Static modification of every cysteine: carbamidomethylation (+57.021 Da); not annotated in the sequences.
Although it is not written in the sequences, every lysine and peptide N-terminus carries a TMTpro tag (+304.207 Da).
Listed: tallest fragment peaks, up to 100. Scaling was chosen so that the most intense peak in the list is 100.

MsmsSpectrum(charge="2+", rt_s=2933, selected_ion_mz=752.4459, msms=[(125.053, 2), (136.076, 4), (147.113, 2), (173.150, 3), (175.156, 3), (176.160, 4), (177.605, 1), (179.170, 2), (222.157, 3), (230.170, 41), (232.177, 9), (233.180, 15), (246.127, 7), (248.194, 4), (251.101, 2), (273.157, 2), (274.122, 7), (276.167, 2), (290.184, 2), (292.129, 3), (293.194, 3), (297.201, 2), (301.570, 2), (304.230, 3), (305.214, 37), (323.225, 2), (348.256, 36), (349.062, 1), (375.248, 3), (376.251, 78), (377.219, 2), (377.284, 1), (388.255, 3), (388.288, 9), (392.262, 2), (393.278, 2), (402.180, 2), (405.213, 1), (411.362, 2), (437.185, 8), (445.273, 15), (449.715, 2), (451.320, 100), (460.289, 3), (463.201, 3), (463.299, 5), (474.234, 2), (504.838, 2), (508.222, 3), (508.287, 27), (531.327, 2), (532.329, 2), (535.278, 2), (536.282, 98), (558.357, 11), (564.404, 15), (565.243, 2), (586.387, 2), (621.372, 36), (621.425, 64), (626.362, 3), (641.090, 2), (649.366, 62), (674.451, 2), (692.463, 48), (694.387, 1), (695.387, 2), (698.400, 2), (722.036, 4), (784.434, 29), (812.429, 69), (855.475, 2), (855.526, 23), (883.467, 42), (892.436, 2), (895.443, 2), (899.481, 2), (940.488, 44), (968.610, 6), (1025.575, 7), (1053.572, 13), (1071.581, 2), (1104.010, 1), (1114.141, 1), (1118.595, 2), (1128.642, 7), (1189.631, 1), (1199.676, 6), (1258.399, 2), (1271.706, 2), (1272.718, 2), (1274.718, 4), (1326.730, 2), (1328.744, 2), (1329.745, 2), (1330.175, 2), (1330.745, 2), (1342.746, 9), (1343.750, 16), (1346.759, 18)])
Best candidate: ACLYAGIK (almost certain)
Matched intensity: 76%
Bonds covered: 7 of 7
Source protein: Glutamine synthetase (Glul, P09606)
Protein positions: 182-189
Measured neutral mass: 1502.877 Da
Stretches of unproven order: none
Ions assigned: 451.32 y1, 536.28 b2, 376.25 b1, 812.43 b4, 621.43 y3, 649.37 b3, 692.46 y4, 940.49 b6, 883.47 b5, 305.21 intact tag, 621.37 a3, 348.26 a1, 784.43 a4, 508.29 a2, 855.53 y5, 564.40 y2, 1053.57 b7, 437.19 internal CLY, 1025.58 a7, 274.12 internal CL, 246.13 internal CL-CO, 1128.64 y7, 968.61 y6, 136.08 immonium Y, 508.22 internal CLYA, 292.13 internal YAG, 855.48 a5, 674.45 y4-H2O, 405.21 internal LYAG

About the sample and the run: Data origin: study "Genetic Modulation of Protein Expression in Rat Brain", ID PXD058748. Sample species: Rattus norvegicus. Sample conditions: material: whole brain. The digest was prepared with trypsin. Which instrument and fragmentation? Orbitrap Fusion and HCD.